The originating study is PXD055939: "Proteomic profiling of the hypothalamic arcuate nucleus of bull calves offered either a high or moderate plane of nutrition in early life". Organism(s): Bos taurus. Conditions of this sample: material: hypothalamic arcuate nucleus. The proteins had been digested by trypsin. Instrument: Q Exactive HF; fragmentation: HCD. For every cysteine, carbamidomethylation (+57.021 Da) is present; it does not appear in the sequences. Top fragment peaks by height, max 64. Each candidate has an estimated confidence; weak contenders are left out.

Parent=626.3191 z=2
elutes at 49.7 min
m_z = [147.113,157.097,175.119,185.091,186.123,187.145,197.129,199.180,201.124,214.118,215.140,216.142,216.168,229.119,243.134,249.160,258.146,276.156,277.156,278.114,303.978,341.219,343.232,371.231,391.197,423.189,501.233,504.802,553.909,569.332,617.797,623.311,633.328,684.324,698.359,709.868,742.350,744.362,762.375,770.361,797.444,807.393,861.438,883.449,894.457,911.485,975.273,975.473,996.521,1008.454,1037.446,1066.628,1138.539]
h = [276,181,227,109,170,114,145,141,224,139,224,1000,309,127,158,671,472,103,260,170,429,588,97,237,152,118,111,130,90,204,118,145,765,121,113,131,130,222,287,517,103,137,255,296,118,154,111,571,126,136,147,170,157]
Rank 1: IYNVEPLM(+15.99)EK, probability 0.99
Calculated monoisotopic mass: 1250.6217 Da
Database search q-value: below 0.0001
From protein: WD repeat domain phosphoinositide-interacting protein 4 (WDR45, Q0IIH0)
Protein's organism: Bos taurus
Fragment annotation:
147.11	y1
249.16	a2
258.15	y2-H2O
276.16	y2
277.16	b2
391.20	b3
423.19	y3
569.33	y5-CH4SO
617.80	parent-NH3(2+)
633.33	y5
698.36	b6-H2O
744.36	y6-H2O
762.38	y6
797.44	y7-CH4SO
861.44	y7
911.49	y8-CH4SO
975.47	y8
1138.54	y9